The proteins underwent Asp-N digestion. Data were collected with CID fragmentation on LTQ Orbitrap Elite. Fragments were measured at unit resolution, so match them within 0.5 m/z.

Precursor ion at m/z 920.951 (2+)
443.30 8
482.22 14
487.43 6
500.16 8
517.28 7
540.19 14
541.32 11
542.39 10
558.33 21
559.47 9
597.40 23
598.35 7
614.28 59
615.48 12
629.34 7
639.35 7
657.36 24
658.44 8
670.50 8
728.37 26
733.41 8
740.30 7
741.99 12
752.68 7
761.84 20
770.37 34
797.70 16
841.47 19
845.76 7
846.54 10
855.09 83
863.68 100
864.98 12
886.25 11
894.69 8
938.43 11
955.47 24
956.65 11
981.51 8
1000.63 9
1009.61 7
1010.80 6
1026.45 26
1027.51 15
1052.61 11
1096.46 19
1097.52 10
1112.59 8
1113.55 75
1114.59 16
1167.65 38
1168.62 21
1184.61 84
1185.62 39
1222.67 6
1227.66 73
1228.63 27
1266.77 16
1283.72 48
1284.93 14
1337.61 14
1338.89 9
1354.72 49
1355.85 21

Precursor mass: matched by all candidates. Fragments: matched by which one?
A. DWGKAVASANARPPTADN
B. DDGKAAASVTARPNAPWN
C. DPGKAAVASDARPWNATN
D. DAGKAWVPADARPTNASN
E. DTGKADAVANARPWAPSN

Final answer: A, DWGKAVASANARPPTADN.

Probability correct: 99%
Peak labels: b4 at 487.43, y5 at 517.28, b5-H2O at 540.19, b5 at 558.33, b5 isotope at 559.47, y6 at 614.28, a6 at 629.34, b6-H2O at 639.35, b6 at 657.36, b6 isotope at 658.44, b7 at 728.37, y15^2 at 741.99, y7 at 770.37, y8 at 841.47, b17^2 at 855.09, y17^2 at 863.68, y9-NH3 at 938.43, y9 at 955.47, y9 isotope at 956.65, b10 at 1000.63, y10-NH3 at 1009.61, y10 at 1026.45, y10 isotope at 1027.51, y11 at 1113.55, y11 isotope at 1114.59, y12 at 1184.61, y12 isotope at 1185.62, b12 at 1227.66, b12 isotope at 1228.63, y13 at 1283.72, y14 at 1354.72, y14 isotope at 1355.85